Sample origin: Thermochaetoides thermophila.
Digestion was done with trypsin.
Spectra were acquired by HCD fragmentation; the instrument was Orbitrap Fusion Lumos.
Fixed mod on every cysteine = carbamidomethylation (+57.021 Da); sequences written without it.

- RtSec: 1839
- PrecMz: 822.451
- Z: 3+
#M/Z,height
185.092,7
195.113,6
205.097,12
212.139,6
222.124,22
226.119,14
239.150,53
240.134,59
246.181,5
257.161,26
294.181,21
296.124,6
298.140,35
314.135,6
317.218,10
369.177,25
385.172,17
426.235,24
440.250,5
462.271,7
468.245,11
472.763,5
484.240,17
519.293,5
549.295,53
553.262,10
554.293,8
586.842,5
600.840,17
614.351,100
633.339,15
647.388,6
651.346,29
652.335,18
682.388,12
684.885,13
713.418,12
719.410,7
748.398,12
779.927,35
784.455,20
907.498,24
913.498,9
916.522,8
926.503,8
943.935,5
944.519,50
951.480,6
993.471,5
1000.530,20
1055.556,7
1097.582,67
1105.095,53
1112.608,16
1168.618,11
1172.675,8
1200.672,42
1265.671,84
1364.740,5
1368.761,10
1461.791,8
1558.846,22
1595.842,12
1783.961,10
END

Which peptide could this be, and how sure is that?
KQPAEKPQPPVPAPSEAVPAEAVK
Chance of being right: 0.99

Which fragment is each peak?
* 614.351 = y6
* 1265.671 = y13
* 1097.582 = y11
* 240.134 = b2-NH3
* 239.150 = b2-H2O
* 549.295 = y11++
* 1105.095 = y22++
* 1200.672 = b11
* 298.140 = int(PAE)
* 779.927 = y16++
* 651.346 = int(PAEKPQ)
* 257.161 = b2
* 369.177 = int(PAEA)
* 426.235 = int(PAEK)
* 907.498 = b8
* 1558.846 = y16
* 294.181 = int(PPV)
* 1000.530 = y10
* 784.455 = y8
* 600.840 = b11++
* 385.172 = int(APSE)
* 484.240 = int(PSEAV)
* 633.339 = y13++
* 226.119 = int(QP)
* 684.885 = b13++
* 682.388 = b6
* 713.418 = y7
* 468.245 = int(PAEAV)
* 1168.618 = y12
* 317.218 = y3
* 1368.761 = b13
* 1783.961 = y18
* 553.262 = int(PAPSEA)
* 913.498 = y9
* 926.503 = b18++
* 1461.791 = y15
* 554.293 = b5
* 1172.675 = a11
* 185.092 = int(PS)
* 462.271 = int(PPVPA)
* 314.135 = int(PSE)
* 195.113 = int(PP)
* 296.124 = int(PSE-H2O)
* 519.293 = int(PQPPV)
* 246.181 = y2
* 1364.740 = y14

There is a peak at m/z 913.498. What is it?
For m/z 913.498, the assignment is y9: the last 9 residues (EAVPAEAVK), charge 1+.

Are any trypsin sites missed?
Yes, 1; the enzyme did not cut after K1.